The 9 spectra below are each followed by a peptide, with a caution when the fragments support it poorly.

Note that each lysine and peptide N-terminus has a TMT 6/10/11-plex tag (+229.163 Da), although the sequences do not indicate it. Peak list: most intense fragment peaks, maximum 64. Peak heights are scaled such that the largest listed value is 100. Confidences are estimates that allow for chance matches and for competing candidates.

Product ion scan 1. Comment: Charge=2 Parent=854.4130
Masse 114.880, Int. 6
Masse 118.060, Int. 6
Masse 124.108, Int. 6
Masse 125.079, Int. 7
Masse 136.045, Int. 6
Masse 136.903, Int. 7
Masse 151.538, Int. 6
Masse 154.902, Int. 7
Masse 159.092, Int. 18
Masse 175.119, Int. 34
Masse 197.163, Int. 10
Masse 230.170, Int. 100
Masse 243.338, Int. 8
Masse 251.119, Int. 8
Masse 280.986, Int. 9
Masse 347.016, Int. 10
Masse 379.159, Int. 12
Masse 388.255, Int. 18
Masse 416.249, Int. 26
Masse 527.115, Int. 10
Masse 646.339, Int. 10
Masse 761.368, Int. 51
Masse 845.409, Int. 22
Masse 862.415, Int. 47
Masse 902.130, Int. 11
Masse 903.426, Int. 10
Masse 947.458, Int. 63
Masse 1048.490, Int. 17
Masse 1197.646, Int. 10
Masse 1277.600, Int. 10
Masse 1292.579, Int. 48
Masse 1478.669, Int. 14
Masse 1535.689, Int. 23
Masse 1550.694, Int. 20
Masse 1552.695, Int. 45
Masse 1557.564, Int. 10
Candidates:
* WTEDTWQEVER	0.90
Modifications: only the fixed ones | Error: +0.7 ppm | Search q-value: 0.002
Fragment matches:
y1	175.12
y7	947.46
y10	1292.58
b1	416.25
b3	646.34
b4	761.37
b5	862.42
b6	1048.49
a1	388.26
precursor-H2O^2	845.41
imm W	159.09
whole tag	230.17

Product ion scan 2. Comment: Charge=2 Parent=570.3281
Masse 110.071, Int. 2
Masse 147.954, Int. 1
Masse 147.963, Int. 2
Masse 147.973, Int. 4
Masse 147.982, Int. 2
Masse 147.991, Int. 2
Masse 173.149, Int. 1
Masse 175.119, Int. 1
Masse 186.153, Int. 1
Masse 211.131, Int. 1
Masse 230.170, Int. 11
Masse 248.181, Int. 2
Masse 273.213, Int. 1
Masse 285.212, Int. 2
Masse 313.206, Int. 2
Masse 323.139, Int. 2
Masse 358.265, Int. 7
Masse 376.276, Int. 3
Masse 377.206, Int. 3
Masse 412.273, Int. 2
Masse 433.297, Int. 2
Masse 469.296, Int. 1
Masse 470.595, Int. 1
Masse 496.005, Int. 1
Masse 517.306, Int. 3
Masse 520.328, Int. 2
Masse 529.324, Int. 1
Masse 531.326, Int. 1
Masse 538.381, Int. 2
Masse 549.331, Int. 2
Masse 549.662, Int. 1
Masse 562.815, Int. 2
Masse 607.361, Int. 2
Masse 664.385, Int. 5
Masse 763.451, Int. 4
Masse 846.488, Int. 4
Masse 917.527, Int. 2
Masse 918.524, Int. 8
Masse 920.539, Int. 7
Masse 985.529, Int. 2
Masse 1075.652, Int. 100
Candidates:
* M(ox)VGSSGK	0.90
Modifications: oxidation on M1 | Error: -0.5 ppm | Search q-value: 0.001 | Species: Canis lupus
Fragment matches:
y1	376.28
y2	433.30
y3	520.33
y4	607.36
y5	664.39
y6	763.45
b1	377.21
y1-H2O	358.27
b2-CH4SO	412.27
b3-CH4SO	469.30
whole tag	230.17

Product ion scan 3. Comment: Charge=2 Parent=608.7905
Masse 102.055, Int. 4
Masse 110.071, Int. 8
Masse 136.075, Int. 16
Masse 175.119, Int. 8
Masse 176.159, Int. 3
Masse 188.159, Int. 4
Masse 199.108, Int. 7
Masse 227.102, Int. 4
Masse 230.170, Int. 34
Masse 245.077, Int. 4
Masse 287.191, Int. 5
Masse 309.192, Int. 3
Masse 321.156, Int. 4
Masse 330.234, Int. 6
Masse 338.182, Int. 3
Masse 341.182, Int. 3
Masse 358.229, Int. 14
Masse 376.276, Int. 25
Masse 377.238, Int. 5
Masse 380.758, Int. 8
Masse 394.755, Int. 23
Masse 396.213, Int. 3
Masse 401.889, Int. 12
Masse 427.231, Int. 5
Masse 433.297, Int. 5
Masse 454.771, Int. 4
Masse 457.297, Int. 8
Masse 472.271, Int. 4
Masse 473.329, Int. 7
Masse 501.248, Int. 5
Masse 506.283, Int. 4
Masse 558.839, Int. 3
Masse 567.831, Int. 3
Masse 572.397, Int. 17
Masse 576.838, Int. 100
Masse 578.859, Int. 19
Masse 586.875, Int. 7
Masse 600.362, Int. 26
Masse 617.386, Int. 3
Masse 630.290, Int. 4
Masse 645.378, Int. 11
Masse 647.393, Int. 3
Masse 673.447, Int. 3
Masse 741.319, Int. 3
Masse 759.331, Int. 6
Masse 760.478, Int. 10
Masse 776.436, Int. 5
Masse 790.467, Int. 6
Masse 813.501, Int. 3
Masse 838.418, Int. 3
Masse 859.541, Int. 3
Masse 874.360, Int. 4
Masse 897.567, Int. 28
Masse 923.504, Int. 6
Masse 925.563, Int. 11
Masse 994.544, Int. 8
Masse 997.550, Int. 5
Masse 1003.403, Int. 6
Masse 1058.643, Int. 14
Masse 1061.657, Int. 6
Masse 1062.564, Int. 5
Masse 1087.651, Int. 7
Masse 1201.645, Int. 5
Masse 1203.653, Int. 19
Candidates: none found

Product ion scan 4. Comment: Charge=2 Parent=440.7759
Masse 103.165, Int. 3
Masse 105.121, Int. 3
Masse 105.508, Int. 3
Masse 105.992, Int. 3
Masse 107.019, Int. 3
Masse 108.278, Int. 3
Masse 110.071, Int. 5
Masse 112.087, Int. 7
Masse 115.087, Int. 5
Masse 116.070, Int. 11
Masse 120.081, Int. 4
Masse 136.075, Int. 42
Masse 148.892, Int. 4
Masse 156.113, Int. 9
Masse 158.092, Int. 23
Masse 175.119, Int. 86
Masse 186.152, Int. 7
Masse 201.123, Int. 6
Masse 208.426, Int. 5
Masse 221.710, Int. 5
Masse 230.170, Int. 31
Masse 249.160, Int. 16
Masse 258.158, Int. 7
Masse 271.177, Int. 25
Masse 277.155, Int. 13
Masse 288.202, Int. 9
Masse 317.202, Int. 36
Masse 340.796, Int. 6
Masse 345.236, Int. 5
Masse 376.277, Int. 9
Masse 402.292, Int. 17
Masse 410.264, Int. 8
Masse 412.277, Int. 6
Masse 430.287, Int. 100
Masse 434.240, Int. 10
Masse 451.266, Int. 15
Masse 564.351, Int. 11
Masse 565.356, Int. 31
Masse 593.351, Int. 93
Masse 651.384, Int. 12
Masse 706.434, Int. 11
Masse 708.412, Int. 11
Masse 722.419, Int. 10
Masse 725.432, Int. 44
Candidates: unidentified

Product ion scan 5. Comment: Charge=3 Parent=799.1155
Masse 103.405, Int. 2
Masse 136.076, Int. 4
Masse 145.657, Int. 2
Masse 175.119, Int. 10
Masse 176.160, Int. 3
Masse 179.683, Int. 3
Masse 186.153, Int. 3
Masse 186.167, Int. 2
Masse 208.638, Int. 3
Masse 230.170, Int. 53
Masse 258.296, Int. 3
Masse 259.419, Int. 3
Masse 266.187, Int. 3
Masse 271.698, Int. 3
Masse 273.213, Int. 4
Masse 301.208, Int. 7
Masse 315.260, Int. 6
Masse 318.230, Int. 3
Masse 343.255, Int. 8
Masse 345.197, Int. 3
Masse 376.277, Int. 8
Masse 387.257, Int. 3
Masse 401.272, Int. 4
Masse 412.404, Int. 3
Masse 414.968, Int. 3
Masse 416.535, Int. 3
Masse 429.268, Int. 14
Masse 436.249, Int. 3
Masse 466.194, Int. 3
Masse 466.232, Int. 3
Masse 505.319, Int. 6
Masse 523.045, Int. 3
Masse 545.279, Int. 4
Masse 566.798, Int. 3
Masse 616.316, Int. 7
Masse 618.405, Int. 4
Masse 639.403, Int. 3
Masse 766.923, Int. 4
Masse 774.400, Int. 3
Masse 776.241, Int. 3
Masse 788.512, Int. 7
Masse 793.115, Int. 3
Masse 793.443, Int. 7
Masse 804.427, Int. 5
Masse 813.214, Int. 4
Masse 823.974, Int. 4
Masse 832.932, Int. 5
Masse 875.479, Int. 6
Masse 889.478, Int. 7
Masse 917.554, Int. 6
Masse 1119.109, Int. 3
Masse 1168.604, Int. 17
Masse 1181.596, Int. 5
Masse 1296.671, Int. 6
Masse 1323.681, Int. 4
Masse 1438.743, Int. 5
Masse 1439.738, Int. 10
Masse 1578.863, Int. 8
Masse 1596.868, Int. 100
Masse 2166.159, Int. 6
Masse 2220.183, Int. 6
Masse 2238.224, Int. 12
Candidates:
* LNYEENKEEGLLEK	0.95
Modifications: only the fixed ones | Error: -0.2 ppm | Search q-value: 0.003
Fragment matches:
y1	376.28
y2	505.32
y3	618.41
y5	788.51
y6	917.55
y10^2	823.97
b1	343.26
b9^2	804.43
b10^2	832.93
b11^2	889.48
a1	315.26
precursor-H2O^3	793.12
precursor-NH3^3	793.44
imm Y	136.08
whole tag	230.17

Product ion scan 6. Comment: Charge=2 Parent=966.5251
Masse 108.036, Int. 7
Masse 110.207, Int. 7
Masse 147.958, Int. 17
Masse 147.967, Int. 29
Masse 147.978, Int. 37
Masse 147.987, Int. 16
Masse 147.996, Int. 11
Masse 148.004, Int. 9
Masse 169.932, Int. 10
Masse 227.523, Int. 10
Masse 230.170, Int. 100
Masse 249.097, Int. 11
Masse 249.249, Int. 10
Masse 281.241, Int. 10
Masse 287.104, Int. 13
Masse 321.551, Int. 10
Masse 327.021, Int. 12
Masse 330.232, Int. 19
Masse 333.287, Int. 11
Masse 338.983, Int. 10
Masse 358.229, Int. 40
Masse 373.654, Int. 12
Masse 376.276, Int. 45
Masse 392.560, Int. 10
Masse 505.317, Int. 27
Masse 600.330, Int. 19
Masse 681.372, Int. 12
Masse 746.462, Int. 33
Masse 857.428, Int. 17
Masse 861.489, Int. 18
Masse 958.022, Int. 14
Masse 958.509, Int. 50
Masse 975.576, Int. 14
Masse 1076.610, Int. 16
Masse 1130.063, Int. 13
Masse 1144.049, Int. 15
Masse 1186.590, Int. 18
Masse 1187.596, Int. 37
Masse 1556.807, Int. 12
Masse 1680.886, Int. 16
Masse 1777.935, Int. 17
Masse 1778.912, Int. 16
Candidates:
* QQNQETLDQLEK	0.95
Modifications: only the fixed ones | Error: -0.5 ppm | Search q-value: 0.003
Fragment matches:
y1	376.28
y2	505.32
y4	746.46
y5	861.49
b1	358.23
b3	600.33
b5	857.43
b8	1186.59
y11-H2O	1556.81
a1	330.23
whole tag	230.17

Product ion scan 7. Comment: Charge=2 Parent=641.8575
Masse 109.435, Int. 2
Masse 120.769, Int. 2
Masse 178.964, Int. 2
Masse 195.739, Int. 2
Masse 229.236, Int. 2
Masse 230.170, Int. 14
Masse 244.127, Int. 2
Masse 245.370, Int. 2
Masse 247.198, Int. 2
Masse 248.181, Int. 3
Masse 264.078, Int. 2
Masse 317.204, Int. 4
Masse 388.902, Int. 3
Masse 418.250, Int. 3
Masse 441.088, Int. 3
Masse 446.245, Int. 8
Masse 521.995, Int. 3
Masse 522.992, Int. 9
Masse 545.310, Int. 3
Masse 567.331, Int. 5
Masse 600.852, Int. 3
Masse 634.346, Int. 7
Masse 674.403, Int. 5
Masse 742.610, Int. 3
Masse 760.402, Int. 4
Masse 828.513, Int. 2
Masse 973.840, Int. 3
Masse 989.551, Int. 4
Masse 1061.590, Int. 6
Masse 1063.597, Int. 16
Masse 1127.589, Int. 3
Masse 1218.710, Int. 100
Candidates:
* SEVSQM(ox)K	0.45
Fragment matches:
b1	317.20
b2	446.25
b3	545.31
b5	760.40
y3-NH3	634.35
y4-CH4SO	674.40
a2	418.25
whole tag	230.17

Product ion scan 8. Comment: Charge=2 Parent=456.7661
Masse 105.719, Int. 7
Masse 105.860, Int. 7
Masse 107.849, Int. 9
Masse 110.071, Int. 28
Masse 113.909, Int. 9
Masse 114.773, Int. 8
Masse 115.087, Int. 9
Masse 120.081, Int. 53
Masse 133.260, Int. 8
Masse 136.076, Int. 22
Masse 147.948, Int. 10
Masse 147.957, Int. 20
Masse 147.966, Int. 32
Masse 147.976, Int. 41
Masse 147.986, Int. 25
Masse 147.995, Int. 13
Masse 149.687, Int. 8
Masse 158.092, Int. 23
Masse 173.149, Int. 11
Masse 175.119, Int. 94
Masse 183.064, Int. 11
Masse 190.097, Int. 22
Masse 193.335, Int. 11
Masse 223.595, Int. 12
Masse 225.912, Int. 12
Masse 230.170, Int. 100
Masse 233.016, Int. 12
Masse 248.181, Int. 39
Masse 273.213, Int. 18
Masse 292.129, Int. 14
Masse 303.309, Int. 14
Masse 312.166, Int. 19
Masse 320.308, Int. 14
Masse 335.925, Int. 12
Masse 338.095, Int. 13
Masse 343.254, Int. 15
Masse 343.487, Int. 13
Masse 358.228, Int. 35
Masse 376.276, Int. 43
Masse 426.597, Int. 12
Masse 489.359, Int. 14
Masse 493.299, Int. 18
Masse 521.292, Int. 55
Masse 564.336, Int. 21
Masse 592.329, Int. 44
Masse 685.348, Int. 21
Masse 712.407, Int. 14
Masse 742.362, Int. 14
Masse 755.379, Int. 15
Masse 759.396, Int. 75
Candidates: no peptide assigned

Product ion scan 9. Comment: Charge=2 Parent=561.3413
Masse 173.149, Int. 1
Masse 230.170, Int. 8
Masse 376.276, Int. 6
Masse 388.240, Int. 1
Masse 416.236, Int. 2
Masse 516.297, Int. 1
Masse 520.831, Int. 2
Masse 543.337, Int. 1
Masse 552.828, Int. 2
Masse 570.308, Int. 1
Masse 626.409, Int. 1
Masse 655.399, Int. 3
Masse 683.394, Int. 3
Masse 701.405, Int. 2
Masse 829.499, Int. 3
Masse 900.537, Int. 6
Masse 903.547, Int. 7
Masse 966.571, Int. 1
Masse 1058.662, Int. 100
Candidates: no reliable match

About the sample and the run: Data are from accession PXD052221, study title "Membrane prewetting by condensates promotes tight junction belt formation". The material is from Canis lupus familiaris. Proteins were digested with trypsin. The spectra were recorded on Orbitrap Fusion Lumos.